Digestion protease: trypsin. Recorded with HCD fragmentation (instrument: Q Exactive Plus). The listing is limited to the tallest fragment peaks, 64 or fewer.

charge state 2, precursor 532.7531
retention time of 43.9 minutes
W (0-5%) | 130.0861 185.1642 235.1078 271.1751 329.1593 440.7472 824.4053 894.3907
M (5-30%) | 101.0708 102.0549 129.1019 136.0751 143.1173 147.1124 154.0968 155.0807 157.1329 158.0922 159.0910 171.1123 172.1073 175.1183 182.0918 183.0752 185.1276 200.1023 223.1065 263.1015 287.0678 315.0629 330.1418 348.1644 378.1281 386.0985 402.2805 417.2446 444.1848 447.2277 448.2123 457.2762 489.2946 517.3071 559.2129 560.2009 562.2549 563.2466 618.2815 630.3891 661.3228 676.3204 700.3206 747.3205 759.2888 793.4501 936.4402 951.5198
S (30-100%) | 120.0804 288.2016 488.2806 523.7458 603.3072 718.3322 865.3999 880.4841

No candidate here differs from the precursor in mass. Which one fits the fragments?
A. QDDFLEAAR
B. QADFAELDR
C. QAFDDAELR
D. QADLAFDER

Result: C, QAFDDAELR. The b and y ions that match come to 2 for A, 5 for B, 9 for C and 4 for D.

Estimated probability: 99%
Peaks accounted for: a1+ 101.0708, imm E 102.0549, imm F 120.0804, y1-NH3+ 158.0922, a2+ 172.1073, y1+ 175.1183, b2-H2O+ 182.0918, b2-NH3+ 183.0752, b2+ 200.1023, FD-CO internal 235.1078, FD internal 263.1015, y2-NH3+ 271.1751, y2+ 288.2016, b3-H2O+ 329.1593, b3-NH3+ 330.1418, FDD internal 378.1281, y3+ 417.2446, b4-H2O+ 444.1848, y4+ 488.2806, parent-H2O++ 523.7458, b5-H2O+ 559.2129, b5-NH3+ 560.2009, y5+ 603.3072, y6-H2O+ 700.3206, y6+ 718.3322, b7-H2O+ 759.2888, y7+ 865.3999, y8+ 936.4402